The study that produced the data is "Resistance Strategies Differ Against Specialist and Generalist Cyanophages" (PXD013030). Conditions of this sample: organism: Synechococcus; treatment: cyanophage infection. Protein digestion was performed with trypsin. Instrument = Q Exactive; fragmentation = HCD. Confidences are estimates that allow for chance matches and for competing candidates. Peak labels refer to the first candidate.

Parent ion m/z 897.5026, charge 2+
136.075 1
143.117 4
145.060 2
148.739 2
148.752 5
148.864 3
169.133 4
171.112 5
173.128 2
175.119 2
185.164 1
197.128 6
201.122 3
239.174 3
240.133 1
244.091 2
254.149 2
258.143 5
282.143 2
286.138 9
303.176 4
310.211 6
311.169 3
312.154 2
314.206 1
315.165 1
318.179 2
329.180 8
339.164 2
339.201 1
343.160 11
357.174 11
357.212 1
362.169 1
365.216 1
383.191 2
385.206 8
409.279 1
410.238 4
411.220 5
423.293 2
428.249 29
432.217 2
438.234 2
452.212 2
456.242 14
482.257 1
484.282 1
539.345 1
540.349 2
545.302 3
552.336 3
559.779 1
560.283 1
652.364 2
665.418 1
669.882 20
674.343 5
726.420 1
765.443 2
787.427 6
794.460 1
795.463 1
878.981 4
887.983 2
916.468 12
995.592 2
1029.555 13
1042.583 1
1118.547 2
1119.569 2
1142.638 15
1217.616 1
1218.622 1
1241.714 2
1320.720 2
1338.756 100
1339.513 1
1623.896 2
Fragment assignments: 1338.756 y_12, 428.249 a_5, 669.882 y_12^2, 1142.638 y_10, 456.242 b_5, 1029.555 y_9, 916.468 y_8, 343.160 b_4, 357.174 AN(deam)GI internal, 286.138 b_3, 787.427 y_7, 310.211 IPV internal, 197.128 PV internal, 674.343 y_6, 171.112 b_2, 258.143 a_3, 169.133 PV-28 internal, 303.176 y_3, 143.117 a_2, 545.302 y_5, 552.336 PVLLE internal, 652.364 b_7, 423.293 IPVL internal, 175.119 y_1, 244.091 AN(deam)G internal, 1241.714 y_11, 1623.896 y_15, 765.443 b_8, 432.217 y_4, 438.234 b_5-18, 383.191 N(deam)GIP internal, 315.165 a_4, 726.420 y_13^2, 665.418 PVLLEI internal
Best hit: VAN(deam)GIPVLLEIELEGAR
Confidence: very strong
Modified residues: deamidation on N3; Chemical formula: C80H136N20O26; Calculated monoisotopic mass: 1792.9935 Da; Share of listed intensity explained: 75%; Bonds covered: 14 of 16; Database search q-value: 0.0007; Measured neutral mass: 1792.991 Da; Order taken from the database: V1-A2, G15-A16